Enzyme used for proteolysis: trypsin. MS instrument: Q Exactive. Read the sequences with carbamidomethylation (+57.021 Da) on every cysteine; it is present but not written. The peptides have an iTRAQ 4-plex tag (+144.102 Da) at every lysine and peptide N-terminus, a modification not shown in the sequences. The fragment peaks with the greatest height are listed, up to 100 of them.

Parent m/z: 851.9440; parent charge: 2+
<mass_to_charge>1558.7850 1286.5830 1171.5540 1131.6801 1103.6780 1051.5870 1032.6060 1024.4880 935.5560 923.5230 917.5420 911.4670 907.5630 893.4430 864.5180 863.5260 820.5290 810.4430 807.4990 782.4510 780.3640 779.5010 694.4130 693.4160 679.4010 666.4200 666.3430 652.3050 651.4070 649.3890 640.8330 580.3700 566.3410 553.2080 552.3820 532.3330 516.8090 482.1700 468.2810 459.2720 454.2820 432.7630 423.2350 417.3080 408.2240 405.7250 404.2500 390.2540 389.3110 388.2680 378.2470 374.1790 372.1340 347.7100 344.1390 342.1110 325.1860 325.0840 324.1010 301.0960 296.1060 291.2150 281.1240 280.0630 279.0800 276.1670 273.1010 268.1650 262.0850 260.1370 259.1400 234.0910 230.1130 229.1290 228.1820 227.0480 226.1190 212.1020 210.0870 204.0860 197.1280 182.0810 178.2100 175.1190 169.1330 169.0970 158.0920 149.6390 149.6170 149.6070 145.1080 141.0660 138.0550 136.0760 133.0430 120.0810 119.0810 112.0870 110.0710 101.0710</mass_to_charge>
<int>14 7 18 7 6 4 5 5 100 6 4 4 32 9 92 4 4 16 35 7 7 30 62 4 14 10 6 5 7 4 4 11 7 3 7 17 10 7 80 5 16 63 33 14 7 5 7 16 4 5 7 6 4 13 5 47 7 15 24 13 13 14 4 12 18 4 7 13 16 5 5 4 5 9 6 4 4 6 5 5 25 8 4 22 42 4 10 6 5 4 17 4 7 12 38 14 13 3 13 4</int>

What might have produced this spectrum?
KDFMIQGGDFTR
Match probability: 99%

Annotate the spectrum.
423.2350 (y3), 175.1190 (y1), 1171.5540 (y10), 145.1080 (intact tag), 532.3330 (b2), 810.4430 (b4), 120.0810 (imm. F), 679.4010 (b3), 417.3080 (b1), 158.0920 (y1-NH3), 893.4430 (y8), 651.4070 (a3), 780.3640 (y7), 1286.5830 (y11), 782.4510 (a4), 923.5230 (b5), 1024.4880 (y9), 652.3050 (y6), 259.1400 (y2-NH3), 389.3110 (a1), 640.8330 (b9 2+), 276.1670 (y2), 101.0710 (imm. Q), 1051.5870 (b6), 112.0870 (imm. R-NH3)

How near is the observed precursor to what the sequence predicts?
Compared with the calculated m/z (851.9449), the error amounts to -1.0 ppm.